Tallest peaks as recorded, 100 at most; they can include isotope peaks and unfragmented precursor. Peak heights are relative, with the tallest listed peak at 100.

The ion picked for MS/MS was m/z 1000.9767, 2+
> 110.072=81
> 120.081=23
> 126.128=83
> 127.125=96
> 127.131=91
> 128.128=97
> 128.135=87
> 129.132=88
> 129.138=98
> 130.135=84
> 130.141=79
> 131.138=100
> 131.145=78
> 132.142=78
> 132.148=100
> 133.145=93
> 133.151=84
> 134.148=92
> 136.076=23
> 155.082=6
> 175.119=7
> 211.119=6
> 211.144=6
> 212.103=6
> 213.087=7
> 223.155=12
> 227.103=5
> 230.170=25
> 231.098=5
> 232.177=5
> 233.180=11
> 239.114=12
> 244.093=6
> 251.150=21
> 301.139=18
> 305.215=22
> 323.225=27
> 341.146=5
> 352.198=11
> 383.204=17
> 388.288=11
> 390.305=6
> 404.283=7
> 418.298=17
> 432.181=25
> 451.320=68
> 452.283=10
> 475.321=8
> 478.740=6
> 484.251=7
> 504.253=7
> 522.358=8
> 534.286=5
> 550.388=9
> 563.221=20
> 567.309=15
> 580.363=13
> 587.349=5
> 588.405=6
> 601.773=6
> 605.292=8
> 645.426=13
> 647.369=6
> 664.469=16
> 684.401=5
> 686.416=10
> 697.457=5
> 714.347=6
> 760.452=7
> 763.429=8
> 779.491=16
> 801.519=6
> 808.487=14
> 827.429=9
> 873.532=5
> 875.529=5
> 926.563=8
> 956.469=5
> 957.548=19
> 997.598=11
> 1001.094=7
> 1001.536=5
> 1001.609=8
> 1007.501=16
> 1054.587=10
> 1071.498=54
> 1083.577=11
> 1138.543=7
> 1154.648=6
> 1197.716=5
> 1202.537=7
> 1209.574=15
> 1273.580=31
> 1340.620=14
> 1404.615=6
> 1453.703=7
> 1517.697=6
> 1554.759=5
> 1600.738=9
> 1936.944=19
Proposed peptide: [+304.2071]-FDM[+15.9949]IEDMAMLTHLN [0.99]
Modifications: a TMTpro tag on the N-terminus and oxidation on M3 | Formula: C80[13C]7H138N18[15N]2O27S3 | Calculated mass: 1999.9378 Da | Intensity explained: 73% | Backbone bonds with an ion: 11 of 13 | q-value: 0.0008 | Residues whose order the peaks leave open: H12-N14
Fragment annotation:
- 110.072: H immonium
- 120.081: F immonium
- 126.128: reporter
- 127.125: reporter
- 127.131: reporter
- 128.128: reporter
- 128.135: reporter
- 129.132: reporter
- 129.138: reporter
- 130.135: reporter
- 130.141: reporter
- 131.138: reporter
- 131.145: reporter
- 132.142: reporter
- 132.148: reporter
- 133.145: reporter
- 133.151: reporter
- 134.148: reporter
- 305.215: intact tag
- 352.198: internal-LTH
- 383.204: y3
- 452.283: b1
- 484.251: y4
- 567.309: b2
- 714.347: b3
- 763.429: b4-64
- 827.429: b4
- 956.469: b5
- 1007.501: b6-64
- 1071.498: b6
- 1138.543: b7-64
- 1202.537: b7
- 1209.574: b8-64
- 1273.580: b8
- 1340.620: b9-64
- 1404.615: b9
- 1453.703: b10-64
- 1517.697: b10
- 1554.759: b11-64
- 1600.738: b11-18

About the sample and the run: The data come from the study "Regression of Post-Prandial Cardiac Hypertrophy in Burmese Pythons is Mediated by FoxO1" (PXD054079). Taxon: Python bivittatus. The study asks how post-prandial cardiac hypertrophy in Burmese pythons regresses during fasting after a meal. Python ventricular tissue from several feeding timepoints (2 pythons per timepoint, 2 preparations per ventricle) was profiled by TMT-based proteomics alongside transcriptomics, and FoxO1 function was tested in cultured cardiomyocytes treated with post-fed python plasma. Experimental condition: material: heart ventricle tissue; mixed: pooled feeding timepoints (TMT multiplex). Protein digestion was performed with trypsin. The data come from Q Exactive HF-X. Processing: isotope clusters collapsed and converted to charge 1; other peaks left as measured.